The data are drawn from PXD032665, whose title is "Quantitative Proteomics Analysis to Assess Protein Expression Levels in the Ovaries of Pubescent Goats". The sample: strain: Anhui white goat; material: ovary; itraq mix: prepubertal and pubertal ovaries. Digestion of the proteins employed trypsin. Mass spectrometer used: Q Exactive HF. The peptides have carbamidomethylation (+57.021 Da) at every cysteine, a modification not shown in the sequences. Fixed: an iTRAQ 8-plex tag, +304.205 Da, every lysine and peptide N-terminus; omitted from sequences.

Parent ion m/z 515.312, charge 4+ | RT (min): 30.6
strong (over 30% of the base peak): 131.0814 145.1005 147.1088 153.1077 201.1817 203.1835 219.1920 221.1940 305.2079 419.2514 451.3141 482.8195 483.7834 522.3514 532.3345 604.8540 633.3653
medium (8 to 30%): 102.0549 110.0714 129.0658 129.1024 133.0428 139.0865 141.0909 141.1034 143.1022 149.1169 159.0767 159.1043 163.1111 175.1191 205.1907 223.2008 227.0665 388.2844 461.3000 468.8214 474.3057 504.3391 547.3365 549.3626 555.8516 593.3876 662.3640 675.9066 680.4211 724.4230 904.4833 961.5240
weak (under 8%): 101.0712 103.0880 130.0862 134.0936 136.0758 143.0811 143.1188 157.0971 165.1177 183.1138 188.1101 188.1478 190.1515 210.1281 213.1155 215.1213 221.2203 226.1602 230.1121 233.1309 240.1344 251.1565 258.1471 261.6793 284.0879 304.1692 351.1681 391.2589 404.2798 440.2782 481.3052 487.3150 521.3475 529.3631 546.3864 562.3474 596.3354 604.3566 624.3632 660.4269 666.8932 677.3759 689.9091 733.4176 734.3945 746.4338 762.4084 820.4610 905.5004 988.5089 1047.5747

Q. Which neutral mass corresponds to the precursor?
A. First m/z − 1.00728, then × 4: 2057.219 Da.

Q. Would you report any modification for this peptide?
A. Negative.

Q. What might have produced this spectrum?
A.
1. NLKEDGISAAK (prob. 99%)

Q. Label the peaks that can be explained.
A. immonium E 102.05; y1++ 226.16; internal-SAA 230.11; y2++ 261.68; tag ion 305.21; a1 391.26; b1 419.25; y1 451.31; b3-NH3++ 474.31; b3++ 482.82; a2 504.34; y2 522.35; b2 532.33; b4++ 547.34; y3 593.39; b5-NH3++ 596.34; b5++ 604.85; b6-H2O++ 624.36; b6++ 633.37; internal-KED 677.38; y4 680.42; b7++ 689.91; b8-H2O++ 724.42; b8++ 733.42; internal-KEDG 734.39